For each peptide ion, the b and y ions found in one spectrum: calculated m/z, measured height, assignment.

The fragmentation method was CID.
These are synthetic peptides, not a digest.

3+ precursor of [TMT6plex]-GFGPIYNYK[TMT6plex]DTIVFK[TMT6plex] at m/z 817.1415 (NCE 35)
287.192 : 7 <b1> | 376.276 : 24 <y1> | 434.260 : 16 <b2> |
491.282 : 19 <b3> | 523.344 : 55 <y2> | 588.334 : 4 <b4> |
622.413 : 53 <y3> | 654.918 : 16 <y7²⁺> | 701.418 : 25 <b5> |
735.497 : 33 <y4> | 736.450 : 30 <y8²⁺> | 749.927 : 52 <b9²⁺> |
793.471 : 15 <y9²⁺> | 807.440 : 60 <b10²⁺> | 836.544 : 100 <y5> |
857.964 : 62 <b11²⁺> | 864.482 : 17 <b6> | 875.003 : 36 <y10²⁺> |
914.506 : 75 <b12²⁺> | 931.545 : 5 <y11²⁺> | 951.571 : 34 <y6> |
964.040 : 76 <b13²⁺> | 978.525 : 22 <b7> | 980.071 : 47 <y12²⁺> |
1008.582 : 61 <y13²⁺> | 1037.574 : 36 <b14²⁺> | 1082.116 : 26 <y14²⁺> |
1141.588 : 13 <b8> | 1308.829 : 7 <y7> | 1471.892 : 3 <y8> |
1498.846 : 1 <b9> | 1585.935 : 3 <y9> | 1613.873 : 5 <b10> |
1748.999 : 2 <y10> | 1828.005 : 2 <b12> | 1862.083 : 1 <y11> |
1927.073 : 2 <b13>

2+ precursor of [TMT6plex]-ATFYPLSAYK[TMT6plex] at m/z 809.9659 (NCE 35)
301.207 : 7 <b1> | 376.276 : 9 <y1> | 402.255 : 10 <b2> |
539.339 : 13 <y2> | 549.323 : 32 <b3> | 609.342 : 1 <y8²⁺> |
610.376 : 9 <y3> | 697.408 : 13 <y4> | 712.387 : 65 <b4> |
907.545 : 100 <y6> | 922.524 : 9 <b6> | 1009.556 : 5 <b7> |
1070.608 : 28 <y7> | 1080.593 : 6 <b8> | 1217.677 : 12 <y8> |
1243.656 : 8 <b9> | 1318.724 : 17 <y9>

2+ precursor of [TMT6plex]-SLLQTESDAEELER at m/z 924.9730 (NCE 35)
304.162 : 1 <y2> | 317.202 : 12 <b1> | 417.246 : 10 <y3> |
430.286 : 24 <b2> | 431.201 : 3 <y7²⁺> | 543.370 : 30 <b3> |
546.288 : 21 <y4> | 671.429 : 34 <b4> | 675.331 : 4 <y5> |
746.368 : 100 <y6> | 772.477 : 19 <b5> | 861.395 : 6 <y7> |
901.519 : 27 <b6> | 948.427 : 24 <y8> | 988.551 : 6 <b7> |
1077.469 : 14 <y9> | 1103.578 : 77 <b8> | 1174.615 : 9 <b9> |
1178.517 : 32 <y10> | 1303.658 : 21 <b10> | 1306.576 : 21 <y11> |
1419.660 : 23 <y12> | 1432.700 : 16 <b11> | 1532.744 : 12 <y13> |
1545.785 : 5 <b12> | 1674.827 : 19 <b13>

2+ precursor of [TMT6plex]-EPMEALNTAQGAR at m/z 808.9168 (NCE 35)
303.178 : 3 <y3> | 359.213 : 100 <b1> | 415.728 : 2 <y8²⁺> |
431.236 : 4 <y4> | 451.246 : 2 <y9²⁺> | 456.266 : 6 <b2> |
502.273 : 6 <y5> | 515.767 : 1 <y10²⁺> | 587.306 : 8 <b3> |
603.321 : 7 <y6> | 629.814 : 1 <y12²⁺> | 716.349 : 19 <b4> |
717.364 : 37 <y7> | 787.386 : 26 <b5> | 830.448 : 9 <y8> |
900.470 : 8 <b6> | 901.485 : 38 <y9> | 1014.513 : 7 <b7> |
1030.528 : 7 <y10> | 1115.560 : 2 <b8> | 1161.568 : 1 <y11> |
1186.598 : 1 <b9> | 1258.621 : 17 <y12> | 1371.678 : 4 <b11> |
1442.715 : 1 <b12>

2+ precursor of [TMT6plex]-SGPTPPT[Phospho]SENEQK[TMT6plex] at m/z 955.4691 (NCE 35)
317.202 : 5 <b1> | 374.224 : 17 <b2> | 376.276 : 15 <y1> |
471.276 : 3 <b3> | 482.251 : 2 <y6²⁺> | 504.334 : 29 <y2> |
572.324 : 100 <b4> | 621.284 : 20 <y8²⁺> | 633.377 : 9 <y3> |
669.377 : 13 <b5> | 669.811 : 4 <y9²⁺> | 720.334 : 6 <y10²⁺> |
747.420 : 37 <y4> | 766.430 : 5 <b6> | 797.372 : 11 <y12²⁺> |
876.462 : 21 <y5> | 963.494 : 100 <y6> | 1144.508 : 12 <y7> |
1163.518 : 8 <b9> | 1241.561 : 22 <y8> | 1277.561 : 5 <b10> |
1338.614 : 55 <y9> | 1406.604 : 7 <b11> | 1439.662 : 5 <y10> |
1534.662 : 7 <b12> | 1536.714 : 10 <y11> | 1593.736 : 6 <y12>

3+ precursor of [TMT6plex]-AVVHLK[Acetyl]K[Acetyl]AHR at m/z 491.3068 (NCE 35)
156.593 : 1 <y2²⁺> | 175.119 : 26 <y1> | 277.164 : 2 <y4²⁺> |
301.207 : 6 <b1> | 312.178 : 15 <y2> | 318.705 : 82 <b4²⁺> |
362.217 : 14 <y5²⁺> | 375.247 : 14 <b5²⁺> | 383.215 : 28 <y3> |
400.276 : 24 <b2> | 418.759 : 100 <y6²⁺> | 460.300 : 57 <b6²⁺> |
487.288 : 2 <y7²⁺> | 499.344 : 87 <b3> | 536.822 : 11 <y8²⁺> |
545.353 : 49 <b7²⁺> | 553.320 : 55 <y4> | 580.871 : 31 <b8²⁺> |
586.357 : 7 <y9²⁺> | 636.403 : 82 <b4> | 649.401 : 67 <b9²⁺> |
723.426 : 65 <y5> | 749.487 : 9 <b5> | 836.510 : 37 <y6> |
919.593 : 2 <b6> | 973.569 : 1 <y7> | 1160.735 : 3 <b8>

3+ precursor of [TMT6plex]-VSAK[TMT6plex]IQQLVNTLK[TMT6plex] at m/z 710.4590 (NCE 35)
329.239 : 6 <b1> | 376.276 : 21 <y1> | 416.271 : 3 <b2> |
422.786 : 12 <b4²⁺> | 458.805 : 1 <y6²⁺> | 479.328 : 13 <b5²⁺> |
487.308 : 2 <b3> | 489.360 : 17 <y2> | 543.358 : 22 <b6²⁺> |
590.407 : 16 <y3> | 607.387 : 64 <b7²⁺> | 663.929 : 100 <b8²⁺> |
704.450 : 21 <y4> | 713.463 : 8 <b9²⁺> | 770.485 : 36 <b10²⁺> |
803.519 : 35 <y5> | 821.009 : 18 <b11²⁺> | 822.035 : 7 <y10²⁺> |
844.566 : 2 <b4> | 857.553 : 6 <y11²⁺> | 877.551 : 6 <b12²⁺> |
901.069 : 35 <y12²⁺> | 916.603 : 13 <y6> | 957.650 : 4 <b5> |
1044.661 : 7 <y7> | 1085.708 : 3 <b6> | 1172.720 : 5 <y8> |
1213.767 : 1 <b7> | 1285.804 : 2 <y9> | 1326.851 : 2 <b8> |
1425.919 : 2 <b9>

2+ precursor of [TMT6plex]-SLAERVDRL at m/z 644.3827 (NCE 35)
288.203 : 14 <y2> | 317.202 : 1 <b1> | 430.286 : 2 <b2> |
486.285 : 2 <y8²⁺> | 501.323 : 13 <b3> | 502.298 : 5 <y4> |
578.835 : 100 <b8²⁺> | 630.366 : 9 <b4> | 658.399 : 2 <y5> |
1000.562 : 25 <b7>

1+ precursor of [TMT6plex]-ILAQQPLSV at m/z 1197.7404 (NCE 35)
343.254 : 3 <b1> | 415.255 : 2 <y4> | 456.338 : 14 <b2> |
527.375 : 16 <b3> | 655.434 : 34 <b4> | 783.493 : 100 <b5> |
855.493 : 3 <y8> | 880.545 : 4 <b6> | 993.629 : 25 <b7> |
1080.661 : 29 <b8>

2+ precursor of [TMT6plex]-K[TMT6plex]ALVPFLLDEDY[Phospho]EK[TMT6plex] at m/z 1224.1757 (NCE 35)
376.276 : 14 <y1> | 505.318 : 1 <y2> | 587.428 : 32 <b1> |
614.415 : 2 <b7²⁺> | 658.465 : 20 <b2> | 728.471 : 2 <b9²⁺> |
740.844 : 2 <y9²⁺> | 748.348 : 19 <y3> | 771.549 : 45 <b3> |
789.371 : 2 <y10²⁺> | 792.992 : 1 <b10²⁺> | 850.505 : 2 <b11²⁺> |
863.375 : 10 <y4> | 870.618 : 100 <b4> | 895.447 : 6 <y12²⁺> |
930.965 : 5 <y13²⁺> | 967.670 : 2 <b5> | 972.020 : 3 <b12²⁺> |
992.418 : 2 <y5> | 1036.542 : 91 <b13²⁺> | 1107.444 : 23 <y6> |
1114.739 : 12 <b6> | 1227.823 : 5 <b7> | 1333.613 : 9 <y8> |
1340.907 : 11 <b8> | 1455.934 : 43 <b9> | 1480.681 : 14 <y9> |
1577.734 : 76 <y10> | 1584.977 : 4 <b10> | 1676.802 : 9 <y11> |
1700.004 : 20 <b11> | 1789.886 : 6 <y12> | 1860.923 : 6 <y13>

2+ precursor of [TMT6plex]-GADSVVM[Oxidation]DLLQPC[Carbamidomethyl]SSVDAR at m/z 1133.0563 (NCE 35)
473.256 : 42 <b3> | 560.288 : 11 <b4> | 659.356 : 16 <b5> |
758.425 : 16 <b6> | 891.399 : 100 <y8> | 905.460 : 5 <b7> |
1019.457 : 21 <y9> | 1020.487 : 42 <b8> | 1245.626 : 58 <y11> |
1246.655 : 42 <b10> | 1360.653 : 11 <y12> | 1374.714 : 47 <b11> |
1507.688 : 5 <y13> | 1792.857 : 16 <y16>

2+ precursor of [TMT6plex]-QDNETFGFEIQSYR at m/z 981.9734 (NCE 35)
338.182 : 3 <y2> | 358.229 : 20 <b1> | 425.214 : 9 <y3> |
473.256 : 99 <b2> | 553.273 : 13 <y4> | 587.299 : 23 <b3> |
666.357 : 66 <y5> | 688.828 : 23 <y11²⁺> | 716.341 : 55 <b4> |
795.400 : 21 <y6> | 817.389 : 32 <b5> | 942.468 : 17 <y7> |
964.457 : 53 <b6> | 999.489 : 51 <y8> | 1021.479 : 35 <b7> |
1146.558 : 44 <y9> | 1168.547 : 34 <b8> | 1247.605 : 66 <y10> |
1297.590 : 69 <b9> | 1376.648 : 18 <y11> | 1410.674 : 27 <b10> |
1490.691 : 100 <y12> | 1538.732 : 17 <b11> | 1605.718 : 32 <y13> |
1625.765 : 5 <b12> | 1788.828 : 14 <b13>